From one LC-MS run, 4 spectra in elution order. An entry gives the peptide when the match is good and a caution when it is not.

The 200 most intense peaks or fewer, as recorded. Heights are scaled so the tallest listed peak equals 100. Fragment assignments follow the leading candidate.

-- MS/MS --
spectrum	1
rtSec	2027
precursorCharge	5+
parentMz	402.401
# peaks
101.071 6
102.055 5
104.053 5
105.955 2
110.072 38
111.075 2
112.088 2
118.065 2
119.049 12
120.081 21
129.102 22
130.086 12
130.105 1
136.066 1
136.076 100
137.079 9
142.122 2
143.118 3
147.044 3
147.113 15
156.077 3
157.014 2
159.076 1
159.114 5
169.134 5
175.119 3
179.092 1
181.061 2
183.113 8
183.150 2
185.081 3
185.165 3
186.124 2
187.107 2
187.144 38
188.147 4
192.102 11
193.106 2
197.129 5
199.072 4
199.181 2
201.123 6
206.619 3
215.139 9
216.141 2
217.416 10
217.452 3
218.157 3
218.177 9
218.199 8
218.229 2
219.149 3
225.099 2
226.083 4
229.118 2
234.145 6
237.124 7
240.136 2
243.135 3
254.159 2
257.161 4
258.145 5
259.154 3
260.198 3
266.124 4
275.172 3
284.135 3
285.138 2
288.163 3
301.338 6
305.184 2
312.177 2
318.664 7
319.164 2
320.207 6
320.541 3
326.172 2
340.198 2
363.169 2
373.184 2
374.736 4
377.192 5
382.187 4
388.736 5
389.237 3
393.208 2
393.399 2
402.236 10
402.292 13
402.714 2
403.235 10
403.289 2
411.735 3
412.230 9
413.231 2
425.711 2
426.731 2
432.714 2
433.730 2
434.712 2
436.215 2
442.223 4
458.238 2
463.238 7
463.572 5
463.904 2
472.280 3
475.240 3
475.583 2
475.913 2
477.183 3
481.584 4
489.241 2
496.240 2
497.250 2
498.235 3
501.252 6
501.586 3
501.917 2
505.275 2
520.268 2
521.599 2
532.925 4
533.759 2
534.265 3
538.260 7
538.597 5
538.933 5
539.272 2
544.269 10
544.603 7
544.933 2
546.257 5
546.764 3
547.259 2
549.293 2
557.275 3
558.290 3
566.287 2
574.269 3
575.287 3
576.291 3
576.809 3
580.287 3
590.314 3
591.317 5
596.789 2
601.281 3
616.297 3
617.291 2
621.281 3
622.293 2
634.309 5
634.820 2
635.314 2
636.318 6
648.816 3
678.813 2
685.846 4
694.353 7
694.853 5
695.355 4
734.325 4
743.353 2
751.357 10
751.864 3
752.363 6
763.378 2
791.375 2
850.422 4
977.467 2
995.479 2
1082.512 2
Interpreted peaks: 101.071 = immonium Q, 102.055 = immonium E, 110.072 = immonium H, 111.075 = immonium H M+1, 112.088 = immonium R-NH3, 120.081 = immonium F, 129.102 = y(1)-H2O, 130.086 = y(1)-NH3, 130.105 = y(1)-H2O M+1, 136.076 = immonium Y, 137.079 = immonium Y M+1, 147.113 = y(1), 187.144 = int TI-CO, 188.147 = int TI-CO M+1, 197.129 = int TI-H2O, 206.619 = y(3)(2+), 215.139 = int TI, 216.141 = int TI M+1, 225.099 = int SH, 237.124 = a(2), 243.135 = int IE, 254.159 = int PR, 257.161 = y(2)-H2O, 258.145 = y(2)-NH3, 266.124 = int HQ, 275.172 = y(2), 318.664 = y(5)(2+), 319.164 = y(5)(2+) M+1, 412.230 = y(3), 413.231 = y(3) M+1, 425.711 = y(7)(2+), 463.238 = y(11)(3+), 463.572 = y(11)(3+) M+1, 463.904 = y(11)(3+) M+2, 477.183 = int DSHH, 489.241 = b(4)-H2O, 497.250 = b(8)-H2O(2+), 501.252 = y(12)(3+), 501.586 = y(12)(3+) M+1, 501.917 = y(12)(3+) M+2, 532.925 = b(13)(3+), 544.269 = y(13)(3+), 544.603 = y(13)(3+) M+1, 544.933 = y(13)(3+) M+2, 549.293 = y(4), 621.281 = b(5), 636.318 = y(5), 685.846 = y(11)-NH3(2+), 694.353 = y(11)(2+), 694.853 = y(11)(2+) M+1, 695.355 = y(11)(2+) M+2, 734.325 = y(6)-NH3, 751.357 = y(6), 752.363 = y(6) M+1, 850.422 = y(7)
Peptide call: YTIENPRHFVDSHHQK [high, 99%]

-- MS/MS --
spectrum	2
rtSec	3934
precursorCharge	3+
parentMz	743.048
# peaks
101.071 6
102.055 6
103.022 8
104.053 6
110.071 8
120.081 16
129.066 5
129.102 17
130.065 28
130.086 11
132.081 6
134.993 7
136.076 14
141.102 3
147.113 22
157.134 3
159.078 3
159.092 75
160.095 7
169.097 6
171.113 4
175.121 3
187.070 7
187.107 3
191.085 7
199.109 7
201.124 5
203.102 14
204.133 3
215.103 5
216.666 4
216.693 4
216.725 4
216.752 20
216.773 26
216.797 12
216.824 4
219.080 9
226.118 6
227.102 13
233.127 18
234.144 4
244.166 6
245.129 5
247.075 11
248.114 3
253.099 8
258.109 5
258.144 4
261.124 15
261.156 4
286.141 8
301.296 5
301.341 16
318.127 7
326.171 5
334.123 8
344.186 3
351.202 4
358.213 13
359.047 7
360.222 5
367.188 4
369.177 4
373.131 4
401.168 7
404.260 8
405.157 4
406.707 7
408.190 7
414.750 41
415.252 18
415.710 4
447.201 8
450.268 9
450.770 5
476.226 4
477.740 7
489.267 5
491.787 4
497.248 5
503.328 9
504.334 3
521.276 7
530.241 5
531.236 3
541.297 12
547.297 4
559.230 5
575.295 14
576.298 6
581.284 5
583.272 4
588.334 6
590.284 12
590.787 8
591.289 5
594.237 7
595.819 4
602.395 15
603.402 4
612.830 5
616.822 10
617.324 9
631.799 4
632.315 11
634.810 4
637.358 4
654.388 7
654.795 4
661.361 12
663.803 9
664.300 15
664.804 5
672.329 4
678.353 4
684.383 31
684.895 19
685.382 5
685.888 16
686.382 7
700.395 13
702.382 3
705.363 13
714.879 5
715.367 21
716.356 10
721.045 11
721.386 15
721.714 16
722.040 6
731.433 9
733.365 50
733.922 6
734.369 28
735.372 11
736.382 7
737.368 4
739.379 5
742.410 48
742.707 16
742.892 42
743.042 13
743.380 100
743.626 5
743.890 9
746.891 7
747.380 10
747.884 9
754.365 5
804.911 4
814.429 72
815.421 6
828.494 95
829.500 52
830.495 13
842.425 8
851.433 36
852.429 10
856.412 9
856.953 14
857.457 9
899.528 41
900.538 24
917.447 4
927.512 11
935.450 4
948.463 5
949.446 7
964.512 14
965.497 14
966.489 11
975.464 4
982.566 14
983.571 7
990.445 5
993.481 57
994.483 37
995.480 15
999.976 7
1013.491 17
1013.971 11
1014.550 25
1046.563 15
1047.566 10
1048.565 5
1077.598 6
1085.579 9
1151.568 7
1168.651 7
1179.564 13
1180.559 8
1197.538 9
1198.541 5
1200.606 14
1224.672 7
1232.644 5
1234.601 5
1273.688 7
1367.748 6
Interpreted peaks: 102.055 = immonium E, 104.053 = immonium M, 129.102 = y(1)-H2O, 130.086 = y(1)-NH3, 136.076 = immonium Y, 147.113 = y(1), 159.092 = immonium W, 160.095 = immonium W M+1, 258.144 = int VGT, 326.171 = int PEV, 367.188 = b(7)(2+), 404.260 = y(3), 405.157 = int WM[+15.9949]A, 406.707 = b(8)-H2O(2+), 414.750 = y(7)(2+), 415.252 = y(7)(2+) M+1, 415.710 = b(8)(2+), 447.201 = int PYW, 450.268 = y(8)(2+), 450.770 = y(8)(2+) M+1, 476.226 = b(4), 497.248 = b(9)(2+), 503.328 = y(4), 504.334 = y(4) M+1, 547.297 = a(5), 575.295 = b(5), 576.298 = b(5) M+1, 581.284 = b(10)-H2O(2+), 590.284 = b(10)(2+), 590.787 = b(10)(2+) M+1, 591.289 = b(10)(2+) M+2, 594.237 = int PYWM[+15.9949], 602.395 = y(5), 603.402 = y(5) M+1, 616.822 = y(10)(2+), 617.324 = y(10)(2+) M+1, 632.315 = b(6), 654.795 = b(11)-H2O(2+), 663.803 = b(11)(2+), 664.300 = b(11)(2+) M+1, 664.804 = b(11)(2+) M+2, 714.879 = y(12)-CH4SO(2+), 721.045 = precursor-CH4SO(3+), 721.386 = precursor-CH4SO(3+) M+1, 721.714 = precursor-CH4SO(3+) M+2, 731.433 = y(6), 733.365 = b(7), 734.369 = b(7) M+1, 735.372 = b(7) M+2, 746.891 = y(12)(2+), 828.494 = y(7), 829.500 = y(7) M+1, 899.528 = y(8), 900.538 = y(8) M+1, 975.464 = b(9)-H2O, 982.566 = y(9)-CH4SO, 983.571 = y(9)-CH4SO M+1, 993.481 = b(9), 994.483 = b(9) M+1, 995.480 = b(9) M+2, 1046.563 = y(9), 1047.566 = y(9) M+1, 1048.565 = y(9) M+2, 1151.568 = a(10), 1168.651 = y(10)-CH4SO, 1179.564 = b(10), 1180.559 = b(10) M+1, 1232.644 = y(10)
Peptide call: RSTMVGTPYWM[+15.9949]APEVVTRK via the M+2 peak [high, 99%]

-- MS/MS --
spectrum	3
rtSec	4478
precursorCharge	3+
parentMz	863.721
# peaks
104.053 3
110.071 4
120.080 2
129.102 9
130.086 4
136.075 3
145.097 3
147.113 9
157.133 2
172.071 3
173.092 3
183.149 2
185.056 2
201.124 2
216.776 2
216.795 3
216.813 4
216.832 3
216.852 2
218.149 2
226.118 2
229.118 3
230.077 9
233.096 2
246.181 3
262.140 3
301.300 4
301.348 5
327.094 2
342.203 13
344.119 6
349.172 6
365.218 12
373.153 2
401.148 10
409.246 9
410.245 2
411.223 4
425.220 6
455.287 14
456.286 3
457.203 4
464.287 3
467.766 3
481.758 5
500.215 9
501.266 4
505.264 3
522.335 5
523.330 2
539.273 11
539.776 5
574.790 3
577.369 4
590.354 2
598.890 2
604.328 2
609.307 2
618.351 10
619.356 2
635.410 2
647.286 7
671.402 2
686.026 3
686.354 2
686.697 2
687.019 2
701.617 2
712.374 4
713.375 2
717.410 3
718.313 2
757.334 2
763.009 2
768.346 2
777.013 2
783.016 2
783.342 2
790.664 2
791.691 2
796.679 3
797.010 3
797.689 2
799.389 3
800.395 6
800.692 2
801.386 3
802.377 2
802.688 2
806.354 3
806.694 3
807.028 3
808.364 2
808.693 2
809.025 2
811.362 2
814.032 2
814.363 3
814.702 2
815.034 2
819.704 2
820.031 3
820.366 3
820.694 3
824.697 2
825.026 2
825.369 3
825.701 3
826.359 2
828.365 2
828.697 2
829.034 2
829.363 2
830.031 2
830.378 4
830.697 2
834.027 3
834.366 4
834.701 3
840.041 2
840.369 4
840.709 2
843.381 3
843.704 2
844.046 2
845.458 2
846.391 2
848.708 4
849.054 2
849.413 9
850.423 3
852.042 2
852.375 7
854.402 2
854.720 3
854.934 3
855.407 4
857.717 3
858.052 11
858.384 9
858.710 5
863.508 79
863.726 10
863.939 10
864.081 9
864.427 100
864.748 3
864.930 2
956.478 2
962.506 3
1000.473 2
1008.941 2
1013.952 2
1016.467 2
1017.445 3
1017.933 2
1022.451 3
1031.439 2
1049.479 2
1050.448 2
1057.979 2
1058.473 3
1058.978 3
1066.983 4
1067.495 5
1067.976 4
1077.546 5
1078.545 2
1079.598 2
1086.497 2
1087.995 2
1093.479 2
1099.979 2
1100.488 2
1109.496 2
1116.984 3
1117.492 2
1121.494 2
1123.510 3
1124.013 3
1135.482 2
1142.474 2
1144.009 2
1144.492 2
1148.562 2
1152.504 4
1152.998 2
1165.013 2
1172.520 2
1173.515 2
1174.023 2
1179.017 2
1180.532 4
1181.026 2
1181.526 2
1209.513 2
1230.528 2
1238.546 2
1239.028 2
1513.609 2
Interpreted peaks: 104.053 = immonium M, 110.071 = immonium H, 129.102 = y(1)-H2O, 130.086 = y(1)-NH3, 147.113 = y(1), 226.118 = int AT[-18.0106]A, 230.077 = b(2), 262.140 = y(2), 327.094 = b(3)-NH3, 344.119 = b(3), 349.172 = y(3), 425.220 = b(7)(2+), 457.203 = b(4), 481.758 = b(8)(2+), 539.273 = b(9)(2+), 539.776 = b(9)(2+) M+1, 574.790 = b(10)(2+), 712.374 = b(6), 713.375 = b(6) M+1, 806.354 = b(14)-NH3(2+), 843.381 = b(15)(2+), 857.717 = precursor-H2O(3+), 858.052 = precursor-NH3(3+), 858.384 = precursor-NH3(3+) M+1, 863.726 = precursor(3+), 962.506 = b(8), 1008.941 = y(19)-NH3(2+), 1017.445 = y(19)(2+), 1057.979 = y(20)-H2O(2+), 1058.473 = y(20)-H2O(2+) M+1, 1058.978 = y(20)-H2O(2+) M+2, 1066.983 = y(20)(2+), 1077.546 = b(9), 1078.545 = b(9) M+1, 1123.510 = y(21)(2+), 1124.013 = y(21)(2+) M+1, 1148.562 = b(10), 1180.532 = y(22)(2+), 1181.026 = y(22)(2+) M+1, 1181.526 = y(22)(2+) M+2, 1209.513 = y(12)
Peptide call: DNNLVRHLDACETM[+15.9949]GNAT[-18.0106]AICSDK [low, 45%]; or DNNLVRHLDACET[-18.0106]M[+15.9949]GNATAICSDK [very low, 25%]; or DNNLVRHLDACE[-18.0106]TM[+15.9949]GNATAICSDK [very low, 5%]

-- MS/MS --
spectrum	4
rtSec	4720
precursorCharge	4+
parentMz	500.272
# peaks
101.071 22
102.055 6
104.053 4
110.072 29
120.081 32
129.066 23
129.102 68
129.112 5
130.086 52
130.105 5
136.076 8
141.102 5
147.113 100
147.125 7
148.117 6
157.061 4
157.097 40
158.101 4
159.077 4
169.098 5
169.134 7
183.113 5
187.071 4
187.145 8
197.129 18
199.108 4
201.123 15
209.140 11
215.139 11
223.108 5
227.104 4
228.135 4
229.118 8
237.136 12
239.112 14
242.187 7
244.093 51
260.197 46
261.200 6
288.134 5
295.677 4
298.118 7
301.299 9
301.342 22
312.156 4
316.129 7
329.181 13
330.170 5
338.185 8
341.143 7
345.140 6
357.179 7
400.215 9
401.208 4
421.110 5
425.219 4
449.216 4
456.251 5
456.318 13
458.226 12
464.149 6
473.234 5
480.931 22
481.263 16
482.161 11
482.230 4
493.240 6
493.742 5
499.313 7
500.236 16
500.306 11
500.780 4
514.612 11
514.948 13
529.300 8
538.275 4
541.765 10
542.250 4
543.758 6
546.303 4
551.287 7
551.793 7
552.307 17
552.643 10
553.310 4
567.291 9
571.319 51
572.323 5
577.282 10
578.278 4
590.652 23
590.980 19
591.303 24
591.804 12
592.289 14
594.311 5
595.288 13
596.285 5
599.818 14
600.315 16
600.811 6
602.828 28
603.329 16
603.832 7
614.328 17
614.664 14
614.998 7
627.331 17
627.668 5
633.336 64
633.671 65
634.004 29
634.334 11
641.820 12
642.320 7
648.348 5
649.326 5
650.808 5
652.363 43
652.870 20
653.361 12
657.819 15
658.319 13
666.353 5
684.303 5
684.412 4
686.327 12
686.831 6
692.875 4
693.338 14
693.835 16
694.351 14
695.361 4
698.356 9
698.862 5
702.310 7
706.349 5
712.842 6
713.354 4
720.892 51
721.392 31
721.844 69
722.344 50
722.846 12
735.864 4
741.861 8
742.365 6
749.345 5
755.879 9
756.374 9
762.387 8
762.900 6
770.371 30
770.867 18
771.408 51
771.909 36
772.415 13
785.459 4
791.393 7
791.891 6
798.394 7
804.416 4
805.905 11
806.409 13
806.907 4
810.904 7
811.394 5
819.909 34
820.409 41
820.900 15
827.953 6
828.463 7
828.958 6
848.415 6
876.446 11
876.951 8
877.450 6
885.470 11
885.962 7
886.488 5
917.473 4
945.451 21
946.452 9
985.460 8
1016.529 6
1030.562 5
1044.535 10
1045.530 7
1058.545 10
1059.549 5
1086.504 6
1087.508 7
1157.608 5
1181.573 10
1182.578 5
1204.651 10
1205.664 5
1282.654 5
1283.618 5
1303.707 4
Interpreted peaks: 101.071 = int GA-CO, 102.055 = immonium E, 110.072 = immonium H, 120.081 = immonium F, 129.066 = int GA, 129.102 = a(2), 129.112 = immonium R, 130.086 = y(1)-NH3, 130.105 = a(2) M+1, 141.102 = int AP-CO, 147.113 = y(1), 148.117 = y(1) M+1, 157.097 = b(2), 158.101 = b(2) M+1, 159.077 = int AD-CO, 169.098 = int AP, 169.134 = int PV-CO, 187.071 = int AD, 187.145 = int LT-CO, 197.129 = int PV, 201.123 = int DL-CO, 209.140 = int HV-CO, 215.139 = int LT, 228.135 = b(3), 229.118 = int DL, 237.136 = int HV, 239.112 = int TH, 242.187 = y(2)-H2O, 244.093 = int GAD, 260.197 = y(2), 261.200 = y(2) M+1, 357.179 = int GADL, 456.318 = y(4), 480.931 = y(13)(3+), 481.263 = y(13)(3+) M+1, 514.612 = y(14)(3+), 514.948 = y(14)(3+) M+1, 529.300 = y(10)(2+), 552.307 = y(15)(3+), 552.643 = y(15)(3+) M+1, 590.652 = y(16)(3+), 594.311 = y(11)-NH3(2+), 602.828 = y(11)(2+), 603.329 = y(11)(2+) M+1, 603.832 = y(11)(2+) M+2, 614.328 = y(17)(3+), 614.664 = y(17)(3+) M+1, 614.998 = y(17)(3+) M+2, 633.336 = y(18)(3+), 633.671 = y(18)(3+) M+1, 634.004 = y(18)(3+) M+2, 634.334 = y(18)(3+) M+3, 652.363 = y(12)(2+), 652.870 = y(12)(2+) M+1, 666.353 = a(7), 694.351 = b(7), 695.361 = b(7) M+1, 720.892 = y(13)(2+), 721.392 = y(13)(2+) M+1, 735.864 = b(14)(2+), 762.900 = y(14)-NH3(2+), 810.904 = b(16)-H2O(2+), 811.394 = b(16)-NH3(2+), 819.909 = b(16)(2+), 820.409 = b(16)(2+) M+1, 827.953 = y(15)(2+), 885.470 = y(16)(2+), 917.473 = b(18)-NH3(2+), 1204.651 = y(11), 1205.664 = y(11) M+1, 1303.707 = y(12)
Peptide call: VGADLTHVFCAREAAPVIK via the M+1 peak [high, 99%]

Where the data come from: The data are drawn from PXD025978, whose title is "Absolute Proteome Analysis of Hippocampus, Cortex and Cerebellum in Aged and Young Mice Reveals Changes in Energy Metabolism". Organism: Mus musculus. Experimental condition: strain: C57BL/10J; extract: SDS lysate, MED FASP LysC and trypsin digest. The digestion used trypsin. Note that the data were acquired on Q Exactive HF with HCD fragmentation.